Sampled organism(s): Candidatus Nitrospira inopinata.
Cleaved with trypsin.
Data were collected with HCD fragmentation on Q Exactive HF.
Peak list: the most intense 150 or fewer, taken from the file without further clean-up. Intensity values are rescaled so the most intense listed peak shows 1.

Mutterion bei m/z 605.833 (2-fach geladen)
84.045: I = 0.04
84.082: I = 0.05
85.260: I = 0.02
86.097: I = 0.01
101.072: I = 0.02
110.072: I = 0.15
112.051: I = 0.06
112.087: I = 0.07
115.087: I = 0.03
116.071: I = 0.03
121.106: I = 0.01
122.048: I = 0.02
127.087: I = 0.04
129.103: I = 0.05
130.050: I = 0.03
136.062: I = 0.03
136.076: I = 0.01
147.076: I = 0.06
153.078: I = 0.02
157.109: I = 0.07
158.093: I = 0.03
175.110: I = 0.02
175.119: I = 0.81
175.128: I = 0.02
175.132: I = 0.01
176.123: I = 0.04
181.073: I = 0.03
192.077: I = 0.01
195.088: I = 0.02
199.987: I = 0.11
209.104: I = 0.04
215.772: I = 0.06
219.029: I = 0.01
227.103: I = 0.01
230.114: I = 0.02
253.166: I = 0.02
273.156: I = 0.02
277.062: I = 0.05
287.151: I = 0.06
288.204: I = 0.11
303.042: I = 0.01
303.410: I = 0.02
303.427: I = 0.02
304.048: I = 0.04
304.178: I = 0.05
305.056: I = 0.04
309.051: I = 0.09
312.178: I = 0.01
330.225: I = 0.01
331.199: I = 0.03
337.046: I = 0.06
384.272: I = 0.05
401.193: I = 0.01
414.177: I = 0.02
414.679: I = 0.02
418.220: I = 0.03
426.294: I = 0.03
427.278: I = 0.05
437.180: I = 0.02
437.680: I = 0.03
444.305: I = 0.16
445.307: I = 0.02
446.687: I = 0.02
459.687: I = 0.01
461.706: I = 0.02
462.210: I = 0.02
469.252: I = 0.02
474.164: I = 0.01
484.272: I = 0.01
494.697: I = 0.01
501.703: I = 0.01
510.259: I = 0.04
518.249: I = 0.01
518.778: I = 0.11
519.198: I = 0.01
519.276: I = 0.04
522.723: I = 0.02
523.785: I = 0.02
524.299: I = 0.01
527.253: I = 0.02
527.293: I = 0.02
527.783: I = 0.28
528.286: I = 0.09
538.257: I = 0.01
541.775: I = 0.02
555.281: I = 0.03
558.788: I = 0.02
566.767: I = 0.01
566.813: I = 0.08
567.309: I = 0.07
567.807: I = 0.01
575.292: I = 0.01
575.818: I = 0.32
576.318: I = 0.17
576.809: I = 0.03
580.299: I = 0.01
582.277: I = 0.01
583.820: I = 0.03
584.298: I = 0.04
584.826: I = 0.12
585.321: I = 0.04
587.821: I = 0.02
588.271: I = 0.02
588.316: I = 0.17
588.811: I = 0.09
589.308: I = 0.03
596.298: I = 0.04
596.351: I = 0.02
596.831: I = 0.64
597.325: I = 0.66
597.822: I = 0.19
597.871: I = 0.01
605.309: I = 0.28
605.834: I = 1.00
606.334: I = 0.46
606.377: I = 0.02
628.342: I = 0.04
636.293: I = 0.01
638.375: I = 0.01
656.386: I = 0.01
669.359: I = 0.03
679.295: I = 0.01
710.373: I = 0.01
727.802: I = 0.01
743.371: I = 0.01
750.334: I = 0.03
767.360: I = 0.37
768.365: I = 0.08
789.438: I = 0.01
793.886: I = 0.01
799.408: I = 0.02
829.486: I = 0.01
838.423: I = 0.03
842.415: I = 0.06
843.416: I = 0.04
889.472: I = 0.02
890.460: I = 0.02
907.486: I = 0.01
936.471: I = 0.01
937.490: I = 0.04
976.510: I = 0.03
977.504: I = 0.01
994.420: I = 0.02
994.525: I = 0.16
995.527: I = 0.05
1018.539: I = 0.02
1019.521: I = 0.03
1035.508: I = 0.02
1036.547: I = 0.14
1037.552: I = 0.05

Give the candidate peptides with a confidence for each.
1. FRNHPDLRR (90%)

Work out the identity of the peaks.
p(2+) = 605.834, y1 = 175.119, p-17(2+) = 597.325, p-18(2+) = 596.831, p(2+) iso1 = 606.334, b6 = 767.360, p-17(2+) iso1 = 597.822, y3 = 444.305, immonium H = 110.072, b8 = 1036.547, b8(2+) = 518.778, b6 iso1 = 768.365, immonium R-17 = 112.087, y1-18 = 157.109, b2-17 = 287.151, y3-17 = 427.278, b2 = 304.178, b8 iso1 = 1037.552, b8(2+) iso1 = 519.276, y1 iso1 = 176.123, b8-17(2+) = 510.259, b4 = 555.281, b6-17 = 750.334, y3-18 = 426.294, b8-17 = 1019.521, y1-17 = 158.093, b3 = 418.220, b8-18 = 1018.539, y3 iso1 = 445.307, y8-17(2+) = 523.785, y7-17 = 890.460, y7-18 = 889.472, y5-18 = 638.375, b4-17 = 538.257, y5 = 656.386, y7 = 907.486, b3-17 = 401.193, immonium L/I = 86.097

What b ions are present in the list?
b2, b3, b4, b6 and b8.

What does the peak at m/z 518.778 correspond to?
Peak at m/z 518.778, assigned b8(2+): the first 8 residues (FRNHPDLR), charge 2+.